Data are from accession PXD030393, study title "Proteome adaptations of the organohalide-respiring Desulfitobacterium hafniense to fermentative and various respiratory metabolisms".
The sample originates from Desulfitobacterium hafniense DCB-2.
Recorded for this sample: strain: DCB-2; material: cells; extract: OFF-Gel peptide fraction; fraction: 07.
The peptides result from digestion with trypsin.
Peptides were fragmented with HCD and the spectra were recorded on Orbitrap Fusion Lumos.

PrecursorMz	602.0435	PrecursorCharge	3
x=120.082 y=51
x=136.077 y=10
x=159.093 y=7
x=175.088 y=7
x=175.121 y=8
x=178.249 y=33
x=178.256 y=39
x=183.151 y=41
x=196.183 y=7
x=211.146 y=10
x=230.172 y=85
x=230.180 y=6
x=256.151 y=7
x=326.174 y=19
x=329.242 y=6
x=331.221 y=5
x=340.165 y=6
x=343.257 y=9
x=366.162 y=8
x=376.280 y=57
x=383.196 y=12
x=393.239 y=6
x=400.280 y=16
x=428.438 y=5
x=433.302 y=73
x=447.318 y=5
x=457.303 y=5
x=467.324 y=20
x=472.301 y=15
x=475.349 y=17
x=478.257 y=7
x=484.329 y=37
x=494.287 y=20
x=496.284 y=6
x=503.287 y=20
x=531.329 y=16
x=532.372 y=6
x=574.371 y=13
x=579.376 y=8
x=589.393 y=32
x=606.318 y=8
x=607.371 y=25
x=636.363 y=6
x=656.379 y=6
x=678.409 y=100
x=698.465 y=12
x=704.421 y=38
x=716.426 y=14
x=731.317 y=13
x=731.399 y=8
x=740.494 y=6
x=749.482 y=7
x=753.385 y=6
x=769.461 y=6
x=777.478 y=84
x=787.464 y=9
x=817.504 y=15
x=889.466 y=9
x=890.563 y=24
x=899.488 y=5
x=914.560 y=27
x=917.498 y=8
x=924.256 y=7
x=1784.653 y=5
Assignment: [TMT6plex]-YTIAVIPLDGVGK[TMT6plex]
Posterior probability: 0.99
Mods: a TMT 6/10/11-plex tag on the N-terminus and a TMT 6/10/11-plex tag on K13; Calculated monoisotopic mass: 1803.0912 Da; Mass error: +9.7 ppm; Cleavages seen: 12 of 12; Stretches of unproven order: none
Assignments: 136.077 -> imm. Y | 183.151 -> int. IP-CO | 211.146 -> int. IP | 230.172 -> intact tag | 326.174 -> int. PLD | 376.280 -> y1 | 383.196 -> int. PLDG | 393.239 -> b1 | 433.302 -> y2 | 494.287 -> b2 | 532.372 -> y3 | 579.376 -> a3 | 589.393 -> y4 | 607.371 -> b3 | 678.409 -> b4 | 704.421 -> y5 | 749.482 -> a5 | 777.478 -> b5 | 817.504 -> y6 | 890.563 -> b6 | 914.560 -> y7